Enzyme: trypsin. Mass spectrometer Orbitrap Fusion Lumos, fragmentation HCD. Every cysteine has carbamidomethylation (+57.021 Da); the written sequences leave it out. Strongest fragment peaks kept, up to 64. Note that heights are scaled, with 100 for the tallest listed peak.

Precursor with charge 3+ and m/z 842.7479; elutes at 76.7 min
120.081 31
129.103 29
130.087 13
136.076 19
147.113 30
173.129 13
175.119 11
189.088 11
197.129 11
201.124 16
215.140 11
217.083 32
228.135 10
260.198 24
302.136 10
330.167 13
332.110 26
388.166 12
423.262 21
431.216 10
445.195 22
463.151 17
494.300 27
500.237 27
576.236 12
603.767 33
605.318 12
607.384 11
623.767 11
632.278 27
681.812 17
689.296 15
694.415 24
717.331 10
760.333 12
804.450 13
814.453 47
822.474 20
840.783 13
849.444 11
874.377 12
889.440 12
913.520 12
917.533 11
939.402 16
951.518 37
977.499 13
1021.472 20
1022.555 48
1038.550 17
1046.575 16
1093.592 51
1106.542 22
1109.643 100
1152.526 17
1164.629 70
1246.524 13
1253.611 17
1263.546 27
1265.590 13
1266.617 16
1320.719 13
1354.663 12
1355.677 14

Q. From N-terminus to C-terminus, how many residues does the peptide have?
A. It has 25 residues.

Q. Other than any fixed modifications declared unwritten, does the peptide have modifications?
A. No reportable modification.

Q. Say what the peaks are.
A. 147.113 is y1, 260.198 is y2, 423.262 is y3, 494.300 is y4, 607.384 is y5, 694.415 is y6, 822.474 is y7, 951.518 is y8, 1022.555 is y9, 1093.592 is y10, 1164.629 is y11, 1320.719 is y13, 388.166 is b4, 689.296 is b7, 760.333 is b8, 874.377 is b9, 1263.546 is b13, 129.103 is y1-H2O, 130.087 is y1-NH3, 1246.524 is b13-NH3, 173.129 is internal-SI-CO, 201.124 is internal-SI, 228.135 is internal-AGV, 302.136 is internal-TAE, 120.081 is F immonium, 136.076 is Y immonium

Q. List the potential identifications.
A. MGAQTAEANFNAGVAAAEQSIAYLK (secure, 99%)

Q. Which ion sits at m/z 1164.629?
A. What appears at m/z 1164.629 is y11, namely the last 11 residues (AAAEQSIAYLK), charge 1+.

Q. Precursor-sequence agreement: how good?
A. Computed m/z 842.7480, giving -0.1 ppm error.

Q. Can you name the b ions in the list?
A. b4, b7, b8, b9 and b13.